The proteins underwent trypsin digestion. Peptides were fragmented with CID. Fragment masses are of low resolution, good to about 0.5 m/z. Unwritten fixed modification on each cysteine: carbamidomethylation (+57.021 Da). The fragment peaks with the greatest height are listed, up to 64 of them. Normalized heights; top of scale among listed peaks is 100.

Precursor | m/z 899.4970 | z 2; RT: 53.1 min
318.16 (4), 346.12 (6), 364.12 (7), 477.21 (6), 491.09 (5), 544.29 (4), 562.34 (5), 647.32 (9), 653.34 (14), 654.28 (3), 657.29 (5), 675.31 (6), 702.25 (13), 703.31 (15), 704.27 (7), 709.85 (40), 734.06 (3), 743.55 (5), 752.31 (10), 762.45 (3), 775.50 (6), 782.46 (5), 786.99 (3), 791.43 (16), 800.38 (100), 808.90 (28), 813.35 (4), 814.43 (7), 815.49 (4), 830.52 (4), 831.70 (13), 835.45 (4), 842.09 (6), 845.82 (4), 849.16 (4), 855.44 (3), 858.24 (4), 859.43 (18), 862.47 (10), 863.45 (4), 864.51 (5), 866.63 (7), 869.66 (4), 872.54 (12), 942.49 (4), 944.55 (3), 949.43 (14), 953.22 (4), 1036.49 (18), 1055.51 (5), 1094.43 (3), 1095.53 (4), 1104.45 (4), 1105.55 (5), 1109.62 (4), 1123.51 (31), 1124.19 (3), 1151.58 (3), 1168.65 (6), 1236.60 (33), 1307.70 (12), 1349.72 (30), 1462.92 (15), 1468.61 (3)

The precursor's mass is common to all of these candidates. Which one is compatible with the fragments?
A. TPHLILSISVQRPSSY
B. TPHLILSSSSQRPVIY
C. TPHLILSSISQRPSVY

Best fit: B

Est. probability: 99%
Fragment annotation: 647.32: y5 | 775.50: y6 | 862.47: y7 | 949.43: y8 | 1036.49: y9 | 1123.51: y10 | 1236.60: y11 | 1349.72: y12 | 1462.92: y13 | 800.38: y14(2+) | 562.34: b5 | 762.45: b7 | 1151.58: b11 | 1307.70: b12 | 703.31: b13(2+) | 752.31: b14(2+) | 808.90: b15(2+) | 1105.55: y10-18 | 791.43: y14-18(2+) | 318.16: b3-18 | 544.29: b5-18 | 657.29: b6-18 | 863.45: y7+i